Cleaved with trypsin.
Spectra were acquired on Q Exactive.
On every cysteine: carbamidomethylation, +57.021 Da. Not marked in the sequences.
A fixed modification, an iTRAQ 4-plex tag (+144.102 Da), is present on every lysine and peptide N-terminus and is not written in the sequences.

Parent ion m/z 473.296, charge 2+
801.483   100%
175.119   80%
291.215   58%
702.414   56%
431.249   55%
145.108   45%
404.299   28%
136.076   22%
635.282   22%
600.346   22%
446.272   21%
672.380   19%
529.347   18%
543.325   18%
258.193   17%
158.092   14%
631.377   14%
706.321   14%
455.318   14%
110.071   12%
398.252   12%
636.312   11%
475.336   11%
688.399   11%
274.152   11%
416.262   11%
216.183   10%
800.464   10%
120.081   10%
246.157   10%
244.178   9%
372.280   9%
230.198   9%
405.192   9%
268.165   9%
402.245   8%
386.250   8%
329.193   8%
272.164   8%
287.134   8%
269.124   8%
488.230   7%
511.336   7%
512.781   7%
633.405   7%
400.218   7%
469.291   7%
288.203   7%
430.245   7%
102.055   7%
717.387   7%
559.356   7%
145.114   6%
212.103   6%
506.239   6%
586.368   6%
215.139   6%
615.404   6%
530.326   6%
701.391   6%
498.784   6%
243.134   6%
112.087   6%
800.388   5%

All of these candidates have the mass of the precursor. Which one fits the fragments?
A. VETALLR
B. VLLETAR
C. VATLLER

Answer: C

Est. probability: 0.98
Peak annotations: 102.06 is immonium E | 112.09 is immonium R-NH3 | 145.11 is whole tag | 158.09 is y1-NH3 | 175.12 is y1 | 216.18 is a1 | 244.18 is b1 | 287.13 is y2-NH3 | 398.25 is b3-H2O | 400.22 is y3-NH3 | 416.26 is b3 | 511.34 is b4-H2O | 529.35 is b4 | 530.33 is y4 | 631.38 is y5 | 702.41 is y6